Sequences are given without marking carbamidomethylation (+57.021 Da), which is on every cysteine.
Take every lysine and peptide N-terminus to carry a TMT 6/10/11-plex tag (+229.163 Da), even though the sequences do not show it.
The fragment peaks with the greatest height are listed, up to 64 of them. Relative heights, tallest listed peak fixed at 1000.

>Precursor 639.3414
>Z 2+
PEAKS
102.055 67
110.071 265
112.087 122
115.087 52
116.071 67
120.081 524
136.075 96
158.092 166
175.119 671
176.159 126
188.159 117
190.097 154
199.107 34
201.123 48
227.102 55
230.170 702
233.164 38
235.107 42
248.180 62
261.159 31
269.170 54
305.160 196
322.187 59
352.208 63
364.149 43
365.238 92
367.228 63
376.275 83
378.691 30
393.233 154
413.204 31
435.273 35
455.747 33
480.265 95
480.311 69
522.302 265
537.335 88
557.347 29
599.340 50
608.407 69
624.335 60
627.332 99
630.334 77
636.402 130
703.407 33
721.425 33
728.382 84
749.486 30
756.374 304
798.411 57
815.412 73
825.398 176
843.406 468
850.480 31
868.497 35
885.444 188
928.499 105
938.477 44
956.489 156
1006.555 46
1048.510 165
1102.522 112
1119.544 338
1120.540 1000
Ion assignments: 175.12 y1 +R, 322.19 y2 +F, 435.27 y3 +L, 522.30 y4 +S, 798.41 y6 +FE, 885.44 y7 +S, 393.23 b1 +Y, 480.27 b2 +S, 627.33 b3 +F, 756.37 b4 +E, 843.41 b5 +S, 956.49 b6 +L, 158.09 y1-NH3, 305.16 y2-NH3, 825.40 b5-H2O, 938.48 b6-H2O, 365.24 a1, 599.34 a3, 728.38 a4, 815.41 a5, 928.50 a6, 630.33 parent-H2O++, 201.12 internal-SL, 233.16 internal-LF-CO, 235.11 internal-SF, 261.16 internal-LF, 364.15 internal-SFE, 102.06 E immonium, 112.09 R-NH3 immonium, 120.08 F immonium, 136.08 Y immonium, 230.17 intact tag
Top candidate: YSFESLFR
Chance of being right: 0.99
Molecular formula: C58[13C]4H89N12[15N]O16 | Precursor mass error: +2.2 ppm | Intensity explained: 60% | Bond coverage: 7 of 7 | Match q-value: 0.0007 | Measured neutral mass: 1276.668 Da | Stretches of unproven order: none

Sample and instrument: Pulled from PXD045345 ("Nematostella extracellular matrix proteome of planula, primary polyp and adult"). The origin of the sample is Nematostella vectensis. Recorded for this sample: material: decellularized mesoglea (extracellular matrix). Proteins were subjected to digestion with trypsin. For these measurements the instrument was Q Exactive.